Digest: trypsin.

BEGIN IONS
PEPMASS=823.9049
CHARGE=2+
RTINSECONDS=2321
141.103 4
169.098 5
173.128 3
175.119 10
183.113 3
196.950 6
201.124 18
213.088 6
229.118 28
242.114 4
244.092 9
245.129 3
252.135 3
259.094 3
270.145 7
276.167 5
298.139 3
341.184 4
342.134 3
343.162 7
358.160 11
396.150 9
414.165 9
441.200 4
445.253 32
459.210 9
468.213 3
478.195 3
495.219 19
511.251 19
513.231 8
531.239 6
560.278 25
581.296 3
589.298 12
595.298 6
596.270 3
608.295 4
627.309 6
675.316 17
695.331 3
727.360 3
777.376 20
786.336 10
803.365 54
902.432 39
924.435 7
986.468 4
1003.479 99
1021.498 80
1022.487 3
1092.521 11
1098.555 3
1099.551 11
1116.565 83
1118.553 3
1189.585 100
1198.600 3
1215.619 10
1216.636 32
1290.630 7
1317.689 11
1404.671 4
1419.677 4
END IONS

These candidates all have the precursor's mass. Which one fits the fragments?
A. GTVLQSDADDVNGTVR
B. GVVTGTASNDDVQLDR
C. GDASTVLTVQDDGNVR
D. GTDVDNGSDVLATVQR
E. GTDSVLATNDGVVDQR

C (GDASTVLTVQDDGNVR). Series b and y, matched ions: 3 for A, 3 for B, 10 for C, 1 for D and 3 for E.

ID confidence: 99%
Assignments: 173.128 is internal TV-CO; 175.119 is y1+; 183.113 is internal TV-H2O; 201.124 is internal TV; 244.092 is b3+; 343.162 is internal VQD; 414.165 is b5-H2O+; 445.253 is y4+; 513.231 is b6-H2O+; 531.239 is b6+; 560.278 is y5+; 727.360 is b8-H2O+; 786.336 is y7-NH3+; 803.365 is y7+; 902.432 is y8+; 1003.479 is y9+; 1098.555 is y10-H2O+; 1099.551 is y10-NH3+; 1116.565 is y10+; 1198.600 is y11-NH3+; 1215.619 is y11+
Another precursor seems to contribute: VEETPAPFTSPSETR (2+, m/z 824.40): 229.118 is b2+; 276.167 is y2+; 358.160 is b3+; 459.210 is b4+; 777.376 is y7+; 1021.498 is y9+; 1189.585 is y11+; 1290.630 is y12+; 1419.677 is y13+